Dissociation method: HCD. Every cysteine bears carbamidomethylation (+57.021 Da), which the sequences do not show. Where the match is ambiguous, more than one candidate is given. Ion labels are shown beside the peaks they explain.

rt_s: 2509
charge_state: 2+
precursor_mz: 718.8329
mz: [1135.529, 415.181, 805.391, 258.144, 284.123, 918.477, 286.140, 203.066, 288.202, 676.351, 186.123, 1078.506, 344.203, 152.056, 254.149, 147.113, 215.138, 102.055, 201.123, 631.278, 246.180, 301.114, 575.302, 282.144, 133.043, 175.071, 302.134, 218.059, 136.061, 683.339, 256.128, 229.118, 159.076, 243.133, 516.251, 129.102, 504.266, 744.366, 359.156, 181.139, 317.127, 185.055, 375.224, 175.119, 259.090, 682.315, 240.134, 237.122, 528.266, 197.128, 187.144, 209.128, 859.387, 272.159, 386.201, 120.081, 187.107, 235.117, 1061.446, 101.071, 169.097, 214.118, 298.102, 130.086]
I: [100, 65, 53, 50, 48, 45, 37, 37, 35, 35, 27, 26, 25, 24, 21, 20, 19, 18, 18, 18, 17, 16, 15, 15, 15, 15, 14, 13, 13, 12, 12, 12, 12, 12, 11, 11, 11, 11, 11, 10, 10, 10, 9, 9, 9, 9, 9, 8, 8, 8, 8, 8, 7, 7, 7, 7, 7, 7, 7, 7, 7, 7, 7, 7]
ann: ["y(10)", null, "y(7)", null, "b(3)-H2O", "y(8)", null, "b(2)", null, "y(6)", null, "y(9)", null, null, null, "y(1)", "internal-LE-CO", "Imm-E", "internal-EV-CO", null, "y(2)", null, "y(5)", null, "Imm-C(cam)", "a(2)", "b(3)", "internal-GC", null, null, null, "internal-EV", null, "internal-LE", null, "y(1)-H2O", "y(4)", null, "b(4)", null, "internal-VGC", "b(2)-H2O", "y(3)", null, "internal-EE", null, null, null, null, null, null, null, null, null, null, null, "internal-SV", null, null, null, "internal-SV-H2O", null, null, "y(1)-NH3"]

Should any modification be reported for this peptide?
No modification to report.

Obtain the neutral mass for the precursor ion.
Subtract 1.00728 from the m/z and multiply the result by 2: 1435.651 Da.

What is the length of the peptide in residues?
Its length is 13 residues.

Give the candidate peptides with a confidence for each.
DSVGCLETAEEVK - 0.99